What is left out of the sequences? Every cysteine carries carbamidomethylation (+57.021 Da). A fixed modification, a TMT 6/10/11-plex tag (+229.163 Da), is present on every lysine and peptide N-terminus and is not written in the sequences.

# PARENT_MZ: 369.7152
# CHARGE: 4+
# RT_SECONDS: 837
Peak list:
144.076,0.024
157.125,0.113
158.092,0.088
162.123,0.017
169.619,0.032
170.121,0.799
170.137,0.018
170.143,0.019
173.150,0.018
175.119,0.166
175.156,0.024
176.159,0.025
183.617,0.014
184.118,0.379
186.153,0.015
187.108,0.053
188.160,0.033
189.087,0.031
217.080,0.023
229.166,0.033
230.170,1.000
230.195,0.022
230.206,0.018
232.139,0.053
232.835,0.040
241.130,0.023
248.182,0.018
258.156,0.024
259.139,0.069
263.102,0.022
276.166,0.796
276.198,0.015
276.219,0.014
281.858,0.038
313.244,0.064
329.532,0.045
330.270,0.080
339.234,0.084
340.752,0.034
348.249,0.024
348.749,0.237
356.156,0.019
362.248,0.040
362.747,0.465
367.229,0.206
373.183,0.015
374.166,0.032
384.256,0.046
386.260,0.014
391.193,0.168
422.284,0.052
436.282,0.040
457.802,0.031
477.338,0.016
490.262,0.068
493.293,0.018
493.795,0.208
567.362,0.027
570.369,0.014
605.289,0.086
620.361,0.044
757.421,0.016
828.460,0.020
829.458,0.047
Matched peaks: 175.12 (y(1) +R) | 276.17 (y(2) +T) | 391.19 (y(3) +D) | 490.26 (y(4) +V) | 605.29 (y(5) +D) | 367.23 (b(1) +H) | 184.12 (b(1)++) | 362.75 (b(2)++ +K) | 436.28 (b(3)++ +F) | 493.80 (b(4)++ +D) | 329.53 (b(4)+++) | 158.09 (y(1)-NH3) | 258.16 (y(2)-H2O) | 259.14 (y(2)-NH3) | 373.18 (y(3)-H2O) | 374.17 (y(3)-NH3) | 339.23 (a(1)) | 189.09 (internal-DT-CO) | 217.08 (internal-DT) | 263.10 (internal-FD) | 620.36 (internal-KFD) | 230.17 (intact tag)
Candidate: HKFDVDTR (high)
PTMs: only the fixed ones
Theoretical neutral mass: 1474.8298 Da
Matched intensity: 64%
Backbone bonds with an ion: 7 of 7
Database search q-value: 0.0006
Neutral mass: 1474.832 Da

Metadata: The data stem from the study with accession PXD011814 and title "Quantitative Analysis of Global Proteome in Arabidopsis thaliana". The specimen is from Arabidopsis thaliana. The sample: material: seedling. Enzyme: trypsin. The instrument was Q Exactive, and the fragmentation method was HCD.